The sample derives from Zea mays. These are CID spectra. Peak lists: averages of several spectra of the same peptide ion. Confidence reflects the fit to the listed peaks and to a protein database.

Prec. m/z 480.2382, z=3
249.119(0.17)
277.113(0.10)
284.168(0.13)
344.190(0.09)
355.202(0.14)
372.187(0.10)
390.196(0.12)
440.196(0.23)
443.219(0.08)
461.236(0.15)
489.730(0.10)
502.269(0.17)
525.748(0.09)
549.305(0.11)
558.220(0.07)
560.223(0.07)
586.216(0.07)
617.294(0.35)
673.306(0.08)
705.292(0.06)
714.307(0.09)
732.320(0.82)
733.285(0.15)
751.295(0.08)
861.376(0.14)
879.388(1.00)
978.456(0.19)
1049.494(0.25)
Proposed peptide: EFIAVFDDFAHK
Assignment confidence: 99%
Also possible: none
Mods: none; Share of listed intensity explained: 83%; Backbone bonds with an ion: 9 of 11; Order not fixed by the main ion series: E1-F2, H11-K12
Labelled peaks: a2 (249.119), b2 (277.113), y2 (284.168), y3 (355.202), b3-H2O (372.187), b3 (390.196), y7++ (440.196), b4-H2O (443.219), b4 (461.236), y8++ (489.730), y4 (502.269), y5 (617.294), y6-H2O (714.307), y6 (732.320), y7-H2O (861.376), y7 (879.388), y8 (978.456), y9 (1049.494)